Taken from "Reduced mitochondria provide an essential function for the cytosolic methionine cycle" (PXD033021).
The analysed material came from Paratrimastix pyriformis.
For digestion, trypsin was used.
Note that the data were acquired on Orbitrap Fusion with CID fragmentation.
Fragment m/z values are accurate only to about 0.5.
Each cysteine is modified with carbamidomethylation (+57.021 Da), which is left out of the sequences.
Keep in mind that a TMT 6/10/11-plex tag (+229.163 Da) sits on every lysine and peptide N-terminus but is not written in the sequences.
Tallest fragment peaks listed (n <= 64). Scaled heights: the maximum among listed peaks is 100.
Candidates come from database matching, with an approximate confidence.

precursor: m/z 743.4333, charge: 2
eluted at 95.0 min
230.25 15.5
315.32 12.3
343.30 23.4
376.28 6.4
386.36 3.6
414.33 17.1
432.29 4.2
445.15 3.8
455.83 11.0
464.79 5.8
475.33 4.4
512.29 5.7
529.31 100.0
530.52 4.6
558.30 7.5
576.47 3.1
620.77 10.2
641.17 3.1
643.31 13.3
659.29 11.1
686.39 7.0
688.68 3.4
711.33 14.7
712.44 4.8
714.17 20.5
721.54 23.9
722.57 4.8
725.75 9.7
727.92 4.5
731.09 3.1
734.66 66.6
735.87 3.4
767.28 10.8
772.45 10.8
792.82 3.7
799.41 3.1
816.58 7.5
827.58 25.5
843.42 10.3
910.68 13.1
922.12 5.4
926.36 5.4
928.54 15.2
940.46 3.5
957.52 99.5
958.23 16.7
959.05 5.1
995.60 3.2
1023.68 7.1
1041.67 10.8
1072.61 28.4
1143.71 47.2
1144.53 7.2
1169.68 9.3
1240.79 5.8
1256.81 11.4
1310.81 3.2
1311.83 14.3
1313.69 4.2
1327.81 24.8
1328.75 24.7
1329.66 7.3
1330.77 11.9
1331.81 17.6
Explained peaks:
445.15: y4
558.30: y5
659.29: y6
772.45: y7
843.42: y8
957.52: y9
1072.61: y10
1143.71: y11
343.30: b1
414.33: b2
529.31: b3
643.31: b4
714.17: b5
827.58: b6
928.54: b7
1041.67: b8
1169.68: b9
1240.79: b10
1311.83: b11
940.46: y9-NH3
910.68: b7-H2O
1023.68: b8-H2O
315.32: a1
386.36: a2
686.39: a5
799.41: a6
734.66: prec-H2O 2+
1144.53: y11 isotope
Top candidate: LADNALTLQAAR [very high]
Modified residues: only the fixed ones; Formula: C61[13C]4H113N18[15N]O20; Theoretical neutral mass: 1484.8514 Da; Mass error: +0.4 ppm; Share of listed intensity explained: 66%; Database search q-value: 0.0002; Stretches of unproven order: none